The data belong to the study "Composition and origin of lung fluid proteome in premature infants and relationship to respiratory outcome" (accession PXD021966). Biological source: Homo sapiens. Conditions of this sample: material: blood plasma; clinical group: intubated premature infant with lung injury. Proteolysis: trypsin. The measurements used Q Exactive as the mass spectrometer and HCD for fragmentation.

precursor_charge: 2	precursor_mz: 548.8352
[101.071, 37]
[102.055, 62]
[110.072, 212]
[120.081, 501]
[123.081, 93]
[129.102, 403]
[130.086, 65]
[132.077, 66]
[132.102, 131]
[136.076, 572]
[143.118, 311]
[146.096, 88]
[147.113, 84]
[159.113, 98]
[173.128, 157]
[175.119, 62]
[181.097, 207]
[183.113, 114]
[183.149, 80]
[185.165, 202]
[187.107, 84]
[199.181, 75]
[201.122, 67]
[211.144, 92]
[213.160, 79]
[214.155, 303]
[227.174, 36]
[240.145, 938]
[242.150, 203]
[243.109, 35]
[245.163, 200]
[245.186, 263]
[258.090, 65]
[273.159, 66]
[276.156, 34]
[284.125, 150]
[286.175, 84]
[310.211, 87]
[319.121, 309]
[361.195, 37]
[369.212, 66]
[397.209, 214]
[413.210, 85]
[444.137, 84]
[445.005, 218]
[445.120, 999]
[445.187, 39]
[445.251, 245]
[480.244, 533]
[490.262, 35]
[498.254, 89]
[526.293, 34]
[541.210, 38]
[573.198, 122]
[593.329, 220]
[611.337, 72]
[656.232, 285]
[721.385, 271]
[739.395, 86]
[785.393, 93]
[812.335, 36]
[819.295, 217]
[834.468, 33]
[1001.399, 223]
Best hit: [Carbamidomethyl]-LAPGELTIIL, probability 30%
Neutral mass: 1095.656 Da
Explained peaks:
y1: 132.102
y2: 245.186
b2: 242.150
b7: 739.395
y2-H2O: 227.174
b7-H2O: 721.385
b8-H2O: 834.468
a1: 143.118
a2: 214.155
E immonium: 102.055